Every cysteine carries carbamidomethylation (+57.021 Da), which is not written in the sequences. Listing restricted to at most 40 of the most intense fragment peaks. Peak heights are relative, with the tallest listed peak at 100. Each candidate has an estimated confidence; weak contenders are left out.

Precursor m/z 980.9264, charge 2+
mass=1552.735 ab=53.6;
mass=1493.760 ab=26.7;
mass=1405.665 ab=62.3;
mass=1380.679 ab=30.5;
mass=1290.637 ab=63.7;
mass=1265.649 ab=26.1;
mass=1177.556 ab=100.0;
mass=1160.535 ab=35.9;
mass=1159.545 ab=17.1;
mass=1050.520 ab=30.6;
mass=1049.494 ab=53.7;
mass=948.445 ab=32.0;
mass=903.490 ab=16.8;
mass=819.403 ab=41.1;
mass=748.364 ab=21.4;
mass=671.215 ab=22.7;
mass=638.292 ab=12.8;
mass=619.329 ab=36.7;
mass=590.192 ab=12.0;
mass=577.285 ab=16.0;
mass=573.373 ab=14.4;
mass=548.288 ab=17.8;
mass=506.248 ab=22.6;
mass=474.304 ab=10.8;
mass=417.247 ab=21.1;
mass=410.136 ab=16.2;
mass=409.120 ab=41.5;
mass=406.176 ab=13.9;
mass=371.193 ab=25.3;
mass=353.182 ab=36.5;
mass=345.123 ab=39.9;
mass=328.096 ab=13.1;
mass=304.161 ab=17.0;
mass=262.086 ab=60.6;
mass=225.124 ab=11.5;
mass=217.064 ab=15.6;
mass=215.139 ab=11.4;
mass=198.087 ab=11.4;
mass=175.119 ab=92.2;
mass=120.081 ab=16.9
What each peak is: 175.12 y1 +R; 304.16 y2 +E; 417.25 y3 +L; 548.29 y4 +M; 619.33 y5 +A; 748.36 y6 +E; 819.40 y7 +A; 948.45 y8 +E; 1049.49 y9 +T; 1177.56 y10 +Q; 1290.64 y11 +I; 1405.67 y12 +D; 1552.74 y13 +F; 262.09 b2 +M[+15.9949]N; 409.12 b3 +M[+15.9949]; 671.22 b5 +FD; 1159.55 y10-H2O; 1160.54 y10-NH3; 198.09 b2-CH4SO; 345.12 b3-CH4SO; 410.14 int M[+15.9949]FD; 120.08 F immonium
Ranked matches:
1) M[+15.9949]NM[+15.9949]FDIQTEAEAMLER (prob. 99%)
PTMs: oxidation on M1 and oxidation on M3
Chemical formula: C80H129N21O30S3
Monoisotopic mass: 1959.8376 Da
Error: +0.3 ppm
Explained intensity: 72%
Bonds covered: 14 of 15
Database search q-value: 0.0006

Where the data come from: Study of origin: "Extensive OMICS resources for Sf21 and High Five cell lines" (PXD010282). Species in the dataset: Spodoptera frugiperda and Trichoplusia ni. Conditions of this sample: strain: Sf21; material: cells; extract: tryptic peptides, high pH reversed-phase prefractionated; method: MaxQuant Andromeda peak list, HCD FTMS. Protease: trypsin. Fragment peaks have been charge-reduced to 1+ wherever their charge could be determined.